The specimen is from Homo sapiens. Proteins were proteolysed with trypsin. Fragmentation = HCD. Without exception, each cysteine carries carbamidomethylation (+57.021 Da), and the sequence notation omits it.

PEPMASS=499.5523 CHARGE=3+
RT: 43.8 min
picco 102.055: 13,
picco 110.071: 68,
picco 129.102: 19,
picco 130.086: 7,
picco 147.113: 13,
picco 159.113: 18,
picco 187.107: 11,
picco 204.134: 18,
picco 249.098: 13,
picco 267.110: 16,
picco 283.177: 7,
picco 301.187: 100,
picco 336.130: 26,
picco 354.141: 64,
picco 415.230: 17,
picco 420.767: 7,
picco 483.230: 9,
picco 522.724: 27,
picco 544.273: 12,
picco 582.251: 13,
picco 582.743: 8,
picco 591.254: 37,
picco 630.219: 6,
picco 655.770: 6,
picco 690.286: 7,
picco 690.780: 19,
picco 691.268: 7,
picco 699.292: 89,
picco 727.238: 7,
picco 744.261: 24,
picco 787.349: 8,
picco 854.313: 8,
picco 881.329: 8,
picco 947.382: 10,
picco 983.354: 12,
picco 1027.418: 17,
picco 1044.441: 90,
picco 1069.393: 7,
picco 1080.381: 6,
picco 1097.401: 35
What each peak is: 147.113 (y1 +K), 204.134 (y2 +G), 301.187 (y3 +P), 415.230 (y4 +N), 544.273 (y5 +E), 947.382 (y8 +CNE), 1044.441 (y9 +P), 522.724 (y9^2), 591.254 (y10^2 +H), 655.770 (y11^2 +E), 699.292 (y12^2 +S), 187.107 (b2 +VS), 129.102 (y1-H2O), 130.086 (y1-NH3), 283.177 (y3-H2O), 1027.418 (y9-NH3), 582.251 (y10-H2O^2), 582.743 (y10-NH3^2), 690.286 (y12-H2O^2), 690.780 (y12-NH3^2), 159.113 (a2), 249.098 (internal EH-H2O), 267.110 (internal EH), 336.130 (internal SEH-H2O), 354.141 (internal SEH), 630.219 (internal PCNEE), 744.261 (internal PCNEEN), 102.055 (immonium E), 110.071 (immonium H)
Possible peptides: {"VSEHPCNEENPGK": 0.99}
PTMs: only the fixed ones | Calculated mass: 1495.6362 Da | Error: -0.7 ppm | Bonds covered: 10 of 12 | Source protein: Rho GTPase-activating protein 24 (ARHGAP24, Q8N264) | Location: 70-82 | Species: Homo sapiens | Measured neutral mass: 1495.635 Da